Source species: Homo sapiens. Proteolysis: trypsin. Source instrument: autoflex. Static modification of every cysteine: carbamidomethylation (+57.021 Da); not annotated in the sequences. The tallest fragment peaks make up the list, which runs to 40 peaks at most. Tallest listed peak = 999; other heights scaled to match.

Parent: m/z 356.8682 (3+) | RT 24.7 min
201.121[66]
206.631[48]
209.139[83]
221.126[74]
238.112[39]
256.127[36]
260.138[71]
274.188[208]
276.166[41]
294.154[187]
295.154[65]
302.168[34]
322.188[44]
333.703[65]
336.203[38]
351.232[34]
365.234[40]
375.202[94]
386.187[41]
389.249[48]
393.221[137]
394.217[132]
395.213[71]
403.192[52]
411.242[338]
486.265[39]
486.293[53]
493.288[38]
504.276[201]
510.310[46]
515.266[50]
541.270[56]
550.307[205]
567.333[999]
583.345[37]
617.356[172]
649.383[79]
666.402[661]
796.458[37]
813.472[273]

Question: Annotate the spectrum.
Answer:
- y2, 274.188
- y3, 411.242
- y4, 510.310
- y5, 567.333
- y6, 666.402
- y6 2+, 333.703
- y7, 813.472
- y9 2+, 486.265
- b3, 256.127
- b4, 403.192
- y3-NH3, 394.217
- y4-NH3, 493.288
- y5-NH3, 550.307
- y6-NH3, 649.383
- y7-NH3, 796.458
- b3-H2O, 238.112
- b6-H2O, 541.270
- a4, 375.202
- internal GVH, 294.154
- internal VGVH, 393.221

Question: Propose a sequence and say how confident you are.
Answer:
  PGTFVGVHVR - near certain, 99%

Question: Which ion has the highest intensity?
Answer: The peak at m/z 567.333 is y5: the last 5 residues (GVHVR), charge 1+.